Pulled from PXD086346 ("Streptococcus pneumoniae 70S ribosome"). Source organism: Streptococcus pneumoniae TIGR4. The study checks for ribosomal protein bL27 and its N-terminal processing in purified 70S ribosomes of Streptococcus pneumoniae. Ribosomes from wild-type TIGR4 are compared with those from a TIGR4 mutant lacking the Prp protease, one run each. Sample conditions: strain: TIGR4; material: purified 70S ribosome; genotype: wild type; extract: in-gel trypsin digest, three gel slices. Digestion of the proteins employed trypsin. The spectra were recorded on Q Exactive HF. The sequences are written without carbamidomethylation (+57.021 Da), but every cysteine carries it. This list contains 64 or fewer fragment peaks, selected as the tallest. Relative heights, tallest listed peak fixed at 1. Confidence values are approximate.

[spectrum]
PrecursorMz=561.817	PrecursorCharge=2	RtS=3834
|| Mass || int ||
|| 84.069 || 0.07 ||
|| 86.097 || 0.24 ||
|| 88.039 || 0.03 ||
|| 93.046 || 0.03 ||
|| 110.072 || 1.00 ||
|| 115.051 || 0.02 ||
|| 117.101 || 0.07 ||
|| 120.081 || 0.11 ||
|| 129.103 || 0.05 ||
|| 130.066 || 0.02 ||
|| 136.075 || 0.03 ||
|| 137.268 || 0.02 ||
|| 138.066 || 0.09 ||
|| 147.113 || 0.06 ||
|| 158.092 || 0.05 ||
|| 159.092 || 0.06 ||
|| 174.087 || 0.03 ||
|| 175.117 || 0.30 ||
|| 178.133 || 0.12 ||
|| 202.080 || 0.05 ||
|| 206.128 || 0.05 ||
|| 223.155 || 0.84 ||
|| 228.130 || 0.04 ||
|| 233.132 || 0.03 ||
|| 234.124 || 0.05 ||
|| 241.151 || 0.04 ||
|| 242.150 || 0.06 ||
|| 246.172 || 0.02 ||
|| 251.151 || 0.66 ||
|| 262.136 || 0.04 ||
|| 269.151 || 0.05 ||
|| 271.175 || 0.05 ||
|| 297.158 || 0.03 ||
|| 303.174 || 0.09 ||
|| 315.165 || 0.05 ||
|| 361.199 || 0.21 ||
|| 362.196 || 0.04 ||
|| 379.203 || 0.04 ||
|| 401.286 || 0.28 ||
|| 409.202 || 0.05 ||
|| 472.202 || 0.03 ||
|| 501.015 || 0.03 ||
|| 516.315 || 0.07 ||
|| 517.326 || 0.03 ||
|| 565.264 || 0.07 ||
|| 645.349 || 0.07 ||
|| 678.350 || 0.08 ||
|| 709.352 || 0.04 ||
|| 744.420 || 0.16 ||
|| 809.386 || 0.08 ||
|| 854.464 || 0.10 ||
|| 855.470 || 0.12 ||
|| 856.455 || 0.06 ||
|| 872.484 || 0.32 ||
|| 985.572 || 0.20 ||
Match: HLQVEDLLR, probability 0.99
Modifications: none | Molecular formula: C49H83N15O15 | Calculated monoisotopic mass: 1121.6193 Da | Backbone bonds with an ion: 7 of 8 | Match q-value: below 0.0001
Fragment ions: 86.097 -> imm(L/I); 88.039 -> imm(D); 110.072 -> imm(H); 158.092 -> y1-NH3; 175.117 -> y1; 223.155 -> a2; 242.150 -> int LQ; 251.151 -> b2; 271.175 -> y2-NH3; 361.199 -> b3-H2O; 379.203 -> b3; 401.286 -> y3; 472.202 -> int QVED; 516.315 -> y4; 645.349 -> y5; 744.420 -> y6; 854.464 -> y7-H2O; 855.470 -> y7-NH3; 872.484 -> y7; 985.572 -> y8